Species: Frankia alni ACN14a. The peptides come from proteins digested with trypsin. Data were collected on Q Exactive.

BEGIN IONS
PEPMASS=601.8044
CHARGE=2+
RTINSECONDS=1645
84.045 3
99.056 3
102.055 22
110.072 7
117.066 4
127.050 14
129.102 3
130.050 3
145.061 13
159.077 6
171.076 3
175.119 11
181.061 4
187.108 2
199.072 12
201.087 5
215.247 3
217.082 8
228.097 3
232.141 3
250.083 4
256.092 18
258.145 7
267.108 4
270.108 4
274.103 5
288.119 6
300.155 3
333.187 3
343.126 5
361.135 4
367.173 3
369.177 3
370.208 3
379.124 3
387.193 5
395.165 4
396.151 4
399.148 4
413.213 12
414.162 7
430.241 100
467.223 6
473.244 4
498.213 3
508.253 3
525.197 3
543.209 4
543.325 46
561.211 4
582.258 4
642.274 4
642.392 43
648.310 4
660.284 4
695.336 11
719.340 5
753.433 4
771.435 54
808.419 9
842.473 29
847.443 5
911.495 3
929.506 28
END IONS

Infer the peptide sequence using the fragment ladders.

The 2+ precursor at m/z 601.8044 corresponds to a neutral mass of 1201.594 Da.

y series | from C-terminus | start H2O + H+ (19.018):
y1 175.119: +156.101 = R
y2 232.141: +57.022 = G
y3 333.187: +101.046 = T
y4 430.241: +97.054 = P
y5 543.325: +113.084 = L/I
y6 642.392: +99.067 = V
y7 771.435: +129.043 = E
y8 842.473: +71.038 = A
y9 929.506: +87.033 = S
Step from the last y ion to MH+: 273.10 = a gap that could be C(+57.02) + L/I, or S + W

Here is the b series, read from the N-terminus and starting from a proton (1.007):
b2 145.061: +144.054 = a gap that could be G + S
b3 274.103: +129.042 = E
b4 361.135: +87.032 = S
b6 561.211: +200.076 = a gap that could be A + E
b7 660.284: +99.073 = V

From these steps alone: {144.054}ESAEVLPTGR. I and L are not distinguished.

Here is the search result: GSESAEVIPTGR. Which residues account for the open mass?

- GS: calculated 144.053, observed 144.054
Whole peptide: calculated 1201.594 Da, measured 1201.594.

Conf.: 0.99
Matched peaks: 84.045 -> imm(E-H2O) | 102.055 -> imm(E) | 117.066 -> a2 | 127.050 -> b2-H2O | 145.061 -> b2 | 159.077 -> internal SA | 175.119 -> y1 | 199.072 -> internal SE-H2O | 201.087 -> internal AE | 217.082 -> internal SE | 232.141 -> y2 | 256.092 -> b3-H2O | 270.108 -> internal ESA-H2O | 274.103 -> b3 | 288.119 -> internal ESA | 300.155 -> internal AEV | 333.187 -> y3 | 343.126 -> b4-H2O | 361.135 -> b4 | 413.213 -> y4-NH3 | 414.162 -> b5-H2O | 430.241 -> y4 | 543.209 -> b6-H2O | 543.325 -> y5 | 561.211 -> b6 | 642.274 -> b7-H2O | 642.392 -> y6 | 660.284 -> b7 | 753.433 -> y7-H2O | 771.435 -> y7 | 842.473 -> y8 | 911.495 -> y9-H2O | 929.506 -> y9